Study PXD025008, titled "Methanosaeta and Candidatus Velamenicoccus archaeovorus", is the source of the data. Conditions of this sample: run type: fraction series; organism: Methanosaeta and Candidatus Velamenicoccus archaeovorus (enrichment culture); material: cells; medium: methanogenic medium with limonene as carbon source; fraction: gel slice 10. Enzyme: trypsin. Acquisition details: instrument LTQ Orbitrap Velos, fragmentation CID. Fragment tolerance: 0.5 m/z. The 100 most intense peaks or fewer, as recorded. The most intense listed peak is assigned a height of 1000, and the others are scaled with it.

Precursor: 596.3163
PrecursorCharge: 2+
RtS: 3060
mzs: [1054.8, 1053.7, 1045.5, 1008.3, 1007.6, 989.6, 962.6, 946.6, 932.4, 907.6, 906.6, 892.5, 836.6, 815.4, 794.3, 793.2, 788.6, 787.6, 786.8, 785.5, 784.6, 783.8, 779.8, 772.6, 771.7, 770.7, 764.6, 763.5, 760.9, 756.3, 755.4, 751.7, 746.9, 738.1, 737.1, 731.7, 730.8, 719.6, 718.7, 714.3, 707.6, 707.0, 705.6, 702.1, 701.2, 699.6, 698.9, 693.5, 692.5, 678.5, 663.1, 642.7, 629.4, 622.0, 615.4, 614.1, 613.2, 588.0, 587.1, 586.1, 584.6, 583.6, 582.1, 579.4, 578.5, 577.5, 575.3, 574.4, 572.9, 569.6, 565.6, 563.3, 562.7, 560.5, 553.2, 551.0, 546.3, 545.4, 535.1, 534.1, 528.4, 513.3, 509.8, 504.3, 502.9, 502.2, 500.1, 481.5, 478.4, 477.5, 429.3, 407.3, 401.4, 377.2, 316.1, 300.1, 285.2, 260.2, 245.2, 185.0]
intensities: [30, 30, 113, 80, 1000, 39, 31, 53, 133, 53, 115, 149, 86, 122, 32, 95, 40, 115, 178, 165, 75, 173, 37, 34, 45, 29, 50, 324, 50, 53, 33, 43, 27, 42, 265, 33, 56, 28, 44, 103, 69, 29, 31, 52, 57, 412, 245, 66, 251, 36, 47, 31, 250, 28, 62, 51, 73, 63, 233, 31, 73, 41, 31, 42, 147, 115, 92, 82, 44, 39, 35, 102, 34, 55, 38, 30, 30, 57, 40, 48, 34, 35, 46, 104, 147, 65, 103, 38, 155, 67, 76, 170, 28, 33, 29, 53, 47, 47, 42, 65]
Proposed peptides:
1. AIDEADVAFLK, high
Modifications: none
Calculated mass: 1190.6183 Da
Matched intensity: 37%
Bonds covered: 9 of 10
Peaks accounted for:
y2+	260.2
b3+	300.1
y3+	407.3
b4+	429.3
y4+	478.4
b5+	500.1
y9++	504.3
y5+	577.5
b6+	615.4
y6+	692.5
y6+ 13C	693.5
b7+	714.3
y7+	763.5
y7+ 13C	764.6
b8+	785.5
y8+	892.5
b9+	932.4
y9-H2O+	989.6
y9+	1007.6
b10+	1045.5